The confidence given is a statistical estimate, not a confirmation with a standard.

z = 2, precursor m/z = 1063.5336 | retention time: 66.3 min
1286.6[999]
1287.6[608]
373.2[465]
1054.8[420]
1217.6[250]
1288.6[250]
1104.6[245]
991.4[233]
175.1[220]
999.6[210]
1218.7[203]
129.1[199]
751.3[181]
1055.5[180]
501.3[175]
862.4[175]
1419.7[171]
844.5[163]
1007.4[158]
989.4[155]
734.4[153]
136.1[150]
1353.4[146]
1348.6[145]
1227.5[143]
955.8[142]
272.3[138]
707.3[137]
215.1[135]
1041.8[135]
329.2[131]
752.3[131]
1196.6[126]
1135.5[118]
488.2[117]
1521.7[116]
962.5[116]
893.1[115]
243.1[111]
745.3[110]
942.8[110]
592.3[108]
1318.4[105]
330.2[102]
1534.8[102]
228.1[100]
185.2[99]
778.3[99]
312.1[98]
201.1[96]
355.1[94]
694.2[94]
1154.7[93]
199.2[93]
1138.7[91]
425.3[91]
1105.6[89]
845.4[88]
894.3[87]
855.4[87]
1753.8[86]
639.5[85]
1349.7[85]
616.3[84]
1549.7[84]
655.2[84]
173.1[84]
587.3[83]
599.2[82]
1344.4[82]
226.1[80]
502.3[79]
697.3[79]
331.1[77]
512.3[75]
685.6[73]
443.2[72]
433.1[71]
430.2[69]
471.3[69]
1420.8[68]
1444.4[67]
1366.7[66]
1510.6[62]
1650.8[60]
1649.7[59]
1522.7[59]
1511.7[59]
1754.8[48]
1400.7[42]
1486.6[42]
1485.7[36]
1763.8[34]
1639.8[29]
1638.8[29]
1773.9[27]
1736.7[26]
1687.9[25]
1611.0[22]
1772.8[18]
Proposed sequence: KSFNDDAMLIEKFVDTPR
Match confidence: secure
Runners-up: nothing close
Mods: none; Calculated monoisotopic mass: 2125.0514 Da; Error: +0.6 ppm; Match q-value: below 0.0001; Protein match: Methylcrotonoyl-CoA carboxylase subunit alpha, mitochondrial (Mccc1, Q99MR8); Taxon: Mus musculus; Observed mass: 2125.053 Da; Order not fixed by the main ion series: S2-F3
Peak assignments: y1 +R (175.1), y2 +P (272.3), y3 +T (373.2), y4 +D (488.2), y5 +V (587.3), y6 +F (734.4), y7 +K (862.4), y8 +E (991.4), y9 +I (1104.6), y10 +L (1217.6), y11 +M (1348.6), y12 +A (1419.7), y13 +D (1534.8), y14 +D (1649.7), y15 +N (1763.8), y17++ +SF (999.6), b5 (592.3), b6 +D (707.3), b7 +A (778.3), b10 +MLI (1135.5), b14 (1638.8), b15 +D (1753.8), y3-H2O (355.1), y4-NH3 (471.3), y7-H2O (844.5), b2-NH3 (199.2), b13-H2O (1521.7), b15-NH3 (1736.7), prec-H2O++ (1054.8), y7-H2O M+1 (845.4), y9 M+1 (1105.6), y10 M+1 (1218.7), y11 M+1 (1349.7), y12 M+1 (1420.8), b14 M+1 (1639.8), y14 M+1 (1650.8), b15 M+1 (1754.8)

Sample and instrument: Proteolysis was carried out with trypsin. The measurements used Orbitrap Fusion as the mass spectrometer and HCD for fragmentation. Fragments were measured at unit resolution, so match them within 0.5 m/z.